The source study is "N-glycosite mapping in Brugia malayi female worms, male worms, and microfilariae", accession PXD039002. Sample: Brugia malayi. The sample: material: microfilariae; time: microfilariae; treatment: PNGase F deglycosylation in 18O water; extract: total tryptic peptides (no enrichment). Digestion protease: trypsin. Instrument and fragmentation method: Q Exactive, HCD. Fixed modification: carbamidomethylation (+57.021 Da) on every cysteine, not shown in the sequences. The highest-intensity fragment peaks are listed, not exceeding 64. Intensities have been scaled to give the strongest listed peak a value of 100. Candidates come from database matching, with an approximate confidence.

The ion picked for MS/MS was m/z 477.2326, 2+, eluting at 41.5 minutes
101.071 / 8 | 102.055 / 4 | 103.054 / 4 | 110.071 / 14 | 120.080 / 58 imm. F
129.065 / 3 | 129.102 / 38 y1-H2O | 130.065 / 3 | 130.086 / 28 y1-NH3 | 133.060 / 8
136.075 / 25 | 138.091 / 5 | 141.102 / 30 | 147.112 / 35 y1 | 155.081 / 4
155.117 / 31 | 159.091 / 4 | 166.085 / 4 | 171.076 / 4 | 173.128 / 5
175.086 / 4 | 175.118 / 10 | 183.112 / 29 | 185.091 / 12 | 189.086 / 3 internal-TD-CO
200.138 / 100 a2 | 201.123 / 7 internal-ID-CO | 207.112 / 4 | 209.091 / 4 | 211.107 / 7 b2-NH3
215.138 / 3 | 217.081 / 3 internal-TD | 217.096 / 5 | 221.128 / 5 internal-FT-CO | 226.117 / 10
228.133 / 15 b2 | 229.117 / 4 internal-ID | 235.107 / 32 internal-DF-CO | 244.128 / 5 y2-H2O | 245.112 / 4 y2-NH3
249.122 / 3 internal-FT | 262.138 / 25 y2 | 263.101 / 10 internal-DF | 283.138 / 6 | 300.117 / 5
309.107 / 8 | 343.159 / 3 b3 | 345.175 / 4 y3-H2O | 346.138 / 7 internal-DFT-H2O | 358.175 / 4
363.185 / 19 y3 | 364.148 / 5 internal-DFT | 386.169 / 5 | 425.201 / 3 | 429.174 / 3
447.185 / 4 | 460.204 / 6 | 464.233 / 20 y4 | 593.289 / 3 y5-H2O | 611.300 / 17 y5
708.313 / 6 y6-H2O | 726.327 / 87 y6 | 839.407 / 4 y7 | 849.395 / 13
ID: NIDFTTDK
Assignment confidence: 99%
Modified residues: none | Formula: C41H64N10O16 | Error: +0.5 ppm | Matched intensity: 65% | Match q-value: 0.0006 | Measured neutral mass: 952.451 Da | Residues whose order the peaks leave open: none